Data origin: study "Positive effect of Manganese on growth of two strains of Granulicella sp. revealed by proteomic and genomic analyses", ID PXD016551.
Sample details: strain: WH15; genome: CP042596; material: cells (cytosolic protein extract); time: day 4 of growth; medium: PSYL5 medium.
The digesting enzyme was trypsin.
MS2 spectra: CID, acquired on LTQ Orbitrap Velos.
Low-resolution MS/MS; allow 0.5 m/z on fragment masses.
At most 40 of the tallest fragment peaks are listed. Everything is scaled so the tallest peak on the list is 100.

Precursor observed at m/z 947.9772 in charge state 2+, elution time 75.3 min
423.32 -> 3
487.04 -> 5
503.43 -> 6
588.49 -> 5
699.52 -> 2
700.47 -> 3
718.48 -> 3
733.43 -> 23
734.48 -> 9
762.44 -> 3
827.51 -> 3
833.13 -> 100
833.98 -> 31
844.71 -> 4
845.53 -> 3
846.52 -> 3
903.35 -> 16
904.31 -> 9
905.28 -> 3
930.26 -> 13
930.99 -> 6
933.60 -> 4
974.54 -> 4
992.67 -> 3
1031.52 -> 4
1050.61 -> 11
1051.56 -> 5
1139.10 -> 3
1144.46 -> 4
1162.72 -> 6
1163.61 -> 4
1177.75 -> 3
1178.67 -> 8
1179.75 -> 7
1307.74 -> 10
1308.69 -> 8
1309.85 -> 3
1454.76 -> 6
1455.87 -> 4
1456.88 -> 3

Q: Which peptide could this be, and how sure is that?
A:
1) ETPLFEQFGITEEINK 99%

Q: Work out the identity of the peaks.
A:
mz,ion
423.32,b4-H2O
503.43,y4
588.49,b5
699.52,b6-H2O
733.43,y6
734.48,y6 isotope
827.51,b7-H2O
833.13,y14++
846.52,y7
903.35,y8
904.31,y8 isotope
974.54,b8-H2O
992.67,b8
1031.52,b9-H2O
1050.61,y9
1051.56,y9 isotope
1162.72,b10
1163.61,b10 isotope
1178.67,y10
1179.75,y10 isotope
1307.74,y11
1308.69,y11 isotope
1454.76,y12
1455.87,y12 isotope

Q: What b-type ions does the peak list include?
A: b5, b8 and b10.

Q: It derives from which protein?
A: Ribonuclease G (HDF16_000837, A0A7W7ZA74, Granulicella aggregans), residues 1074 to 1089 (shared; other genes: 1).

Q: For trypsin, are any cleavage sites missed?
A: None were missed.